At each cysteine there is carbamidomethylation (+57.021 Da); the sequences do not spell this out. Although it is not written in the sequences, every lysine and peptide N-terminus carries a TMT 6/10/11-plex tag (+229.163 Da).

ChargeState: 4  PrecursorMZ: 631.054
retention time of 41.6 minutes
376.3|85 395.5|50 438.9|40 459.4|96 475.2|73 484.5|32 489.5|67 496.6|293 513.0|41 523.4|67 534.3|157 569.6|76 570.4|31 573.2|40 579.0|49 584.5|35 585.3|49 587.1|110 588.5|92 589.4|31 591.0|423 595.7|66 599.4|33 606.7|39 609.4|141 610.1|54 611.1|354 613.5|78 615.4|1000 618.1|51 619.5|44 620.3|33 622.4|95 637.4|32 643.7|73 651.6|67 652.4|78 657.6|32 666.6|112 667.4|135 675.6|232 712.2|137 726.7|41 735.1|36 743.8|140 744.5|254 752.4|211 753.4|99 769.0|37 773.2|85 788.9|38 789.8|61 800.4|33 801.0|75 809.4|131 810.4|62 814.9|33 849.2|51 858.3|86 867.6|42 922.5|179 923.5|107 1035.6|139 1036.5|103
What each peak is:
  376.3 y1
  523.4 y2
  652.4 y3
  611.1 y8++
  675.6 y9++
  743.8 y10++
  496.6 y10+++
  800.4 y11++
  534.3 y11+++
  591.0 y13+++
  637.4 b3
  752.4 b4
  809.4 b5
  922.5 b6
  1035.6 b7
  587.1 b8++
  651.6 b9++
  773.2 b11++
  609.4 a3
  753.4 b4 isotope
  810.4 b5 isotope
  923.5 b6 isotope
  1036.5 b7 isotope
Possible peptides:
#1 DYEDGILHENETSHEM[+15.9949]K - 0.99
Mods: oxidation on M16
Elemental formula: C101[13C]8H167N25[15N]2O39S
Bond coverage: 11 of 16
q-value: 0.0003
Taxon: Homo sapiens
Measured neutral mass: 2520.187 Da
Order taken from the database: D1-E3, N10-E11, T12-H14

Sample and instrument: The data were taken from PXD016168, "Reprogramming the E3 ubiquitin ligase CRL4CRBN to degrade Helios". The sample was prepared from Homo sapiens. The sample: run type: fraction series; strain: Jurkat; material: cells; health: T-cell acute lymphoblastic leukemia cell line; time: 4 hours; tmt channels: vehicle (DMSO) x3, ALV1 1 µM, ALV2 1 µM; fraction: 23. Digested with trypsin. These are CID spectra acquired on Orbitrap Fusion Lumos. Fragments were measured at unit resolution, so match them within 0.5 m/z.